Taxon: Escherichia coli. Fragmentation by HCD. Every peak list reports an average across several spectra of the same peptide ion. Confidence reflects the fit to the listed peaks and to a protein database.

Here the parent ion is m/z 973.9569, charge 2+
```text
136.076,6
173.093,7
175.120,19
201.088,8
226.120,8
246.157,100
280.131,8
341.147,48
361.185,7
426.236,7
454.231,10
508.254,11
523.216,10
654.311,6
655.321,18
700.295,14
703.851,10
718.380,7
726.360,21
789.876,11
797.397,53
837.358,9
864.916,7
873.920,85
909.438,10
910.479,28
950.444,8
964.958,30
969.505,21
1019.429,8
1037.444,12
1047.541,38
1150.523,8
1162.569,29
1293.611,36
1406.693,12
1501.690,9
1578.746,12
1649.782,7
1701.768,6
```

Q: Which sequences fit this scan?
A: EAPAGDIMDHIAAFFDAR (99%)

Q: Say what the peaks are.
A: 173.09 (a2) | 175.12 (y1) | 201.09 (b2) | 226.12 (PAG internal) | 246.16 (y2) | 280.13 (b3-H2O) | 341.15 (PAGD internal) | 361.19 (y3) | 454.23 (PAGDI internal) | 508.25 (y4) | 523.22 (b6-H2O) | 654.31 (b7) | 655.32 (y5) | 703.85 (y12^2) | 726.36 (y6) | 789.88 (y14^2) | 797.40 (y7) | 864.92 (y16-H2O^2) | 873.92 (y16^2) | 909.44 (y17^2) | 910.48 (y8) | 964.96 (prec-H2O^2) | 1019.43 (b10-H2O) | 1037.44 (b10) | 1047.54 (y9) | 1150.52 (b11) | 1162.57 (y10) | 1293.61 (y11) | 1406.69 (y12) | 1578.75 (y14) | 1649.78 (y15) | 1701.77 (b16)